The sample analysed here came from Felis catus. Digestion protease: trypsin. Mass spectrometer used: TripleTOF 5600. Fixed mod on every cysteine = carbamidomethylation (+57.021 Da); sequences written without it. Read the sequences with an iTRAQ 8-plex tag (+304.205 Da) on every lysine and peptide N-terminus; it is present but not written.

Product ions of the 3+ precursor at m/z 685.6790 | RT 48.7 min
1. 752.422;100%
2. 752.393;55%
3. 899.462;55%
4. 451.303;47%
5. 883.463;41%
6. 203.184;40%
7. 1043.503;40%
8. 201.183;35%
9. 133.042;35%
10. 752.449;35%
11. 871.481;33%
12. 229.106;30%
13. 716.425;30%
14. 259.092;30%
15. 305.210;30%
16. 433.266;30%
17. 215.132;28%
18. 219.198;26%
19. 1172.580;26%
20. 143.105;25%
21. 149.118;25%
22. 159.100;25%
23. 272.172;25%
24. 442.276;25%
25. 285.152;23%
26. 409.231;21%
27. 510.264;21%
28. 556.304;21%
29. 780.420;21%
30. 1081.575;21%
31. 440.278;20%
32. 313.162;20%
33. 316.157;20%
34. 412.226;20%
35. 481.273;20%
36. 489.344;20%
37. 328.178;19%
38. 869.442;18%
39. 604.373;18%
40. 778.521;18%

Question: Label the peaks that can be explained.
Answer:
133.042,immonium C(cam)
272.172,y2+
409.231,y3+
433.266,b1+
556.304,y4+
752.393,b4+
752.422,y6+
883.463,y7+
899.462,b5+
1043.503,y8+
1172.580,b7+

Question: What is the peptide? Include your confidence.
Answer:
#1 QGFDFLCMPVFHPR | very strong, 99%

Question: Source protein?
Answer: Protein arginine N-methyltransferase 5 (PRMT5, A0ABI7XKM1), residues 36 to 49.

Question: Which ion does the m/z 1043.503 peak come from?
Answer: m/z 1043.503: y8+, the last 8 residues (CMPVFHPR), charge 1+.